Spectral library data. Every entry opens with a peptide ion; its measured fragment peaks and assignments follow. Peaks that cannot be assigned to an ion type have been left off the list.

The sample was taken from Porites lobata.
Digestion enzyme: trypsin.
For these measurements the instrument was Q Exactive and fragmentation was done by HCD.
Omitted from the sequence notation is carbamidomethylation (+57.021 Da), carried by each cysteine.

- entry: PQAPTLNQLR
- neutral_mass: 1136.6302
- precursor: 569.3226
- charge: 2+
- 1040.584 5 y9
- 912.526 44 y8
- 841.489 61 y7
- 744.436 5 y6
- 560.810 6 precursor-NH3++
- 530.304 5 y4
- 511.790 6 y9-H2O++
- 421.248 11 y7++
- 297.156 41 b3
- 279.145 3 b3-H2O
- 228.134 5 int LN
- 226.118 87 b2
- 200.103 5 int QA
- 198.124 20 a2
- 175.119 19 y1
- 172.108 3 int QA-CO
- 101.071 6 Imm-Q
- 86.097 100 Imm-L/I
- 84.045 5 Imm-Q-NH3
Assignment confidence: firm

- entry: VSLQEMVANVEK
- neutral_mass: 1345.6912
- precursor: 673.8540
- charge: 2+
- 1247.629 7 y11
- 1160.603 6 y10
- 1047.513 18 y9
- 1030.487 16 y9-NH3
- 919.455 44 y8
- 901.446 6 y8-H2O
- 790.413 29 y7
- 659.373 21 y6
- 560.304 31 y5
- 515.256 20 y9-H2O++
- 489.266 13 y4
- 428.253 5 b4
- 375.224 8 y3
- 371.192 6 int LQE
- 329.182 8 int SLQ
- 285.156 6 int VAN
- 282.181 22 b3-H2O
- 276.155 20 y2
- 258.145 17 y2-H2O
- 258.108 13 int QE
- 242.150 27 int LQ
- 229.118 7 int VE
- 201.123 13 int SL
- 187.108 30 b2
- 173.128 18 int SL-CO
- 169.097 5 b2-H2O
- 159.113 13 a2
- 147.113 18 y1
- 130.086 10 y1-NH3
- 129.102 100 y1-H2O
- 104.053 6 Imm-M
- 102.055 6 Imm-E
- 101.071 14 Imm-Q
Assignment confidence: firm